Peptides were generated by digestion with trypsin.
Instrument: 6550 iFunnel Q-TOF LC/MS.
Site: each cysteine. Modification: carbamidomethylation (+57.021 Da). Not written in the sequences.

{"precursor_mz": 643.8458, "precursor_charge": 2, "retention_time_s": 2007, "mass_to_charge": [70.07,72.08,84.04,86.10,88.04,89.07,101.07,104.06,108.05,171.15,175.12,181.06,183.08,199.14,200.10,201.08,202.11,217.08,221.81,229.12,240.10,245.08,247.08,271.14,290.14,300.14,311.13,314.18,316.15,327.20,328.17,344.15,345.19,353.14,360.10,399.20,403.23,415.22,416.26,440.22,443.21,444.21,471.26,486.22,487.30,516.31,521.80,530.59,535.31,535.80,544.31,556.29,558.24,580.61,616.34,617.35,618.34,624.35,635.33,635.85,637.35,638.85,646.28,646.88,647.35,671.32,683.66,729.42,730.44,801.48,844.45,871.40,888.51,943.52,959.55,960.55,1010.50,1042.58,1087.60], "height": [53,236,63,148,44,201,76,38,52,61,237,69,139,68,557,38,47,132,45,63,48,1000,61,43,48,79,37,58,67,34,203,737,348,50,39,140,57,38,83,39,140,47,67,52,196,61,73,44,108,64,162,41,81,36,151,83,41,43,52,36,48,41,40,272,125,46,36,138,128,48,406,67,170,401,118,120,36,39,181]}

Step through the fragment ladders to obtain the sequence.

The precursor ion (m/z 643.8458, charge 2+) has a neutral mass of 1285.677 Da.

y-ion series, C-terminus onward, starting at 19.018 (water plus a proton):
y1 175.12: +156.10 = R
y2 290.14: +115.02 = D
y3 403.23: +113.09 = L/I
y4 516.31: +113.08 = L/I
y5 617.35: +101.04 = T
y6 730.44: +113.09 = L/I
y7 801.48: +71.04 = A
y8 888.51: +87.03 = S
y9 959.55: +71.04 = A
y10 1087.60: +128.05 = Q
What remains between the final y ion and the whole peptide (MH+)? 199.08 = a gap (could be A + Q, in either order)

Stepping through the b ions from the N-terminus, beginning from a proton (1.007):
b2 200.10: +199.09 = a gap (could be A + Q, in either order)
b4 399.20: +199.10 = a gap (could be A + Q, in either order)
b5 486.22: +87.02 = S

From these steps alone: [199.09]QASALTLLDR. Read L as L or I.

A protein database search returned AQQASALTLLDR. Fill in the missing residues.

199.09 = AQ (calculated 199.096)
Whole peptide: calculated 1285.699 Da, measured 1285.677.

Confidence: fairly high
Peak labels: {"imm Q-NH3": 84.04, "imm L/I": 86.10, "imm D": 88.04, "imm Q": 101.07, "y1": 175.12, "b2-NH3": 183.08, "b2": 200.10, "y2": 290.14, "b3-NH3": 311.13, "b4": 399.20, "y3": 403.23, "b5": 486.22, "y4": 516.31, "y10-H2O++": 535.31, "y10-NH3++": 535.80, "y10++": 544.31, "y5": 617.35, "p-NH3++": 635.33, "y6": 730.44, "y7": 801.48, "y8": 888.51, "y9": 959.55, "y9 13C": 960.55, "y10": 1087.60}